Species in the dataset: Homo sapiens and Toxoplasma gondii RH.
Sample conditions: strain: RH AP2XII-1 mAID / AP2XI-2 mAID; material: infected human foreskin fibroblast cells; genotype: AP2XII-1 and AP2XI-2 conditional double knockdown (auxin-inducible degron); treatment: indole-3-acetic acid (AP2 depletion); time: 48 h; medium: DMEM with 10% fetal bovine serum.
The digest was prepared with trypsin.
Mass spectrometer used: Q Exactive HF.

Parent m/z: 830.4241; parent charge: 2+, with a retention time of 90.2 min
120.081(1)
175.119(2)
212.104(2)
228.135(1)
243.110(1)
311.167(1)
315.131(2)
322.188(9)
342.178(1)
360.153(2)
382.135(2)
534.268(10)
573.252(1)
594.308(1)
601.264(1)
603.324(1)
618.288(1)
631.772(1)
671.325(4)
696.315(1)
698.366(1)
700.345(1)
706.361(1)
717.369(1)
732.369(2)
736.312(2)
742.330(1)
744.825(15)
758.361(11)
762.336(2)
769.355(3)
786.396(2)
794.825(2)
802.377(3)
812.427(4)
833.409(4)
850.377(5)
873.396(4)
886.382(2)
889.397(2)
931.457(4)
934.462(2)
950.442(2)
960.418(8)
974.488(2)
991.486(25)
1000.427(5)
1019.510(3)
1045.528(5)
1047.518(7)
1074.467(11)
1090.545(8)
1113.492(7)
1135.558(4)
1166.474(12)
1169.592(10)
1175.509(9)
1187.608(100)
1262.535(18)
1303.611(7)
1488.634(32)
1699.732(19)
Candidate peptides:
#1 ISSGQPVGTTELWER (confidence 99%)
Mods: none
Molecular formula: C72H114N20O25
Monoisotopic mass: 1658.8264 Da
Mass error: +4.4 ppm
Matched intensity: 38%
Bonds covered: 8 of 14
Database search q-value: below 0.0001
Observed mass: 1658.834 Da
Order not fixed by the main ion series: I1-Q5, L12-E14
Fragment matches: 1187.608 [y10], 991.486 [y8], 1169.592 [y10-H2O], 1090.545 [y9], 833.409 [y6], 934.462 [y7], 175.119 [y1], 360.153 [SSGQ internal], 732.369 [y5], 603.324 [y4], 594.308 [y10^2+]
Probable co-eluting peptide: AVGFAENVPNPESTNSDSHPDFR (3+, m/z 829.71): 228.135 [b3], 322.188 [y2], 534.268 [y4], 671.325 [y5], 758.361 [y6], 960.418 [y8], 1074.467 [y9], 1175.509 [y10], 1262.535 [y11], 1488.634 [y13], 1699.732 [y15]